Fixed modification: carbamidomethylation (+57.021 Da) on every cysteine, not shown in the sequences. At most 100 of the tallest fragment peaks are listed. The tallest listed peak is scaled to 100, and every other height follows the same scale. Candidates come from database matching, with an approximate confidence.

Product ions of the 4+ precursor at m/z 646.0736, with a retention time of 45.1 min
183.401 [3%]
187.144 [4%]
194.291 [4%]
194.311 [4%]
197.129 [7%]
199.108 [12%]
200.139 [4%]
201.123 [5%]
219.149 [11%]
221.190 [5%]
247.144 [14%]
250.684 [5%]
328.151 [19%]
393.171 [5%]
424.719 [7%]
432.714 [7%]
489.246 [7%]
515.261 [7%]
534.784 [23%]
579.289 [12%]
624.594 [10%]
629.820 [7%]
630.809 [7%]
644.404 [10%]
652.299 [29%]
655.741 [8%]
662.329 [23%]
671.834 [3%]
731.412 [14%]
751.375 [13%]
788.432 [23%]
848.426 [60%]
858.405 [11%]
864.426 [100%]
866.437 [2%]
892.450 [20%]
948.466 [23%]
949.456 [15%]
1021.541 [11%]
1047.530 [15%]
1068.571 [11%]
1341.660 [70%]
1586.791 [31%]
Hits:
1. RTFTTVADHQTTVQFPVYQGER	90%
Mods: none; Precursor mass error: -2.6 ppm; Intensity explained: 44%; Source protein: Hsp70 chaperone Ssb (SSB1, Q5A397); Protein's organism: Candida albicans; Stretches of unproven order: R1-D8, T12-Q14, Q19-R22
Fragment assignments:
ion	m/z
internal PV	197.13
internal TV	201.12
y7²⁺	424.72
y4	489.25
b9²⁺	515.26
b10²⁺	579.29
b11²⁺	629.82
y5	652.30
y11²⁺	662.33
b12-NH3²⁺	671.83
y6	751.38
y7	848.43
b8	892.45
b12-H2O	1341.66
b14	1586.79

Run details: The analysed material came from Candida albicans. The sample: strain: T0; genotype: wild type; material: cells; medium: YPD; time: exponential phase (OD 1.0-1.5). The protein sample was treated with trypsin for digestion. Instrument used: Q Exactive.